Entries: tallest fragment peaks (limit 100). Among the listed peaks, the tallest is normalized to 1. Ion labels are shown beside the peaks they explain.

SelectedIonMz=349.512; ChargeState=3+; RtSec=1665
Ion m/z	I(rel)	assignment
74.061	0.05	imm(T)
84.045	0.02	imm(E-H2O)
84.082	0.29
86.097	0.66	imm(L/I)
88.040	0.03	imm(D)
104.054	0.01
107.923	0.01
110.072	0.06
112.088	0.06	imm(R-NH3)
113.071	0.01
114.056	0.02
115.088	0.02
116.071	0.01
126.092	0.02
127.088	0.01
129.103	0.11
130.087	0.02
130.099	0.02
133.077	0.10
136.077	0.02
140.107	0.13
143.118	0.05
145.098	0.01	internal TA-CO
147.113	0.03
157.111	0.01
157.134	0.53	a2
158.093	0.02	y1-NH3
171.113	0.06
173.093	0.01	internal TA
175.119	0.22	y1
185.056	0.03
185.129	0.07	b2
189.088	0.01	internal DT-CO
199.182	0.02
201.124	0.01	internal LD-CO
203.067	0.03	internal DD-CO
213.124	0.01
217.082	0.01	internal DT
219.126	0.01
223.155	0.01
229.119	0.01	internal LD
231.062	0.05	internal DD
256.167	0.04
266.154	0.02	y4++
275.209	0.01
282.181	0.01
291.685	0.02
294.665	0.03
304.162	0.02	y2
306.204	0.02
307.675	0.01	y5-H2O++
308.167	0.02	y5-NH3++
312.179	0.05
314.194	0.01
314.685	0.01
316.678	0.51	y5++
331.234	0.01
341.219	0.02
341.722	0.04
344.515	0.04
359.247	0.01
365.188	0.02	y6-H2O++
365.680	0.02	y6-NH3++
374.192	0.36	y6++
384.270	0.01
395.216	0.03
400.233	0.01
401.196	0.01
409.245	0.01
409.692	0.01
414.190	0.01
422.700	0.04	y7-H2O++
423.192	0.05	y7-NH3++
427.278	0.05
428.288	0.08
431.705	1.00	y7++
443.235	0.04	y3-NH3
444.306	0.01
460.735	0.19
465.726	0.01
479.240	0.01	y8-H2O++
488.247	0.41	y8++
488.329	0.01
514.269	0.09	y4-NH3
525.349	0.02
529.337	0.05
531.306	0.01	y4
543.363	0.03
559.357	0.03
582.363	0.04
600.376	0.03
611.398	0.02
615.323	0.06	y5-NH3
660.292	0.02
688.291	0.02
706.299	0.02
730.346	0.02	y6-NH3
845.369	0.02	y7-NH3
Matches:
* ALDDTARER, confident
Formula: C41H71N15O17
Share of listed intensity explained: 68%
Backbone bonds with an ion: 7 of 8
From protein: Lamin-B1 (LMNB1, P20700)
Position in protein: 92-100
Organism: Homo sapiens
Neutral mass: 1045.514 Da
Order taken from the database: A6-R7

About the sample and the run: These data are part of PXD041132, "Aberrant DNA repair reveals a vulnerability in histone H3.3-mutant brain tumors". The sample is from Homo sapiens. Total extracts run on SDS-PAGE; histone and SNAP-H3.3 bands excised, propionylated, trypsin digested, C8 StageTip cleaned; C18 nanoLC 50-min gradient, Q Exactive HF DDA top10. Experimental condition: strain: U2OS; material: cells (histone gel bands from total extract). The sample was digested using trypsin. Setup: Q Exactive HF, HCD.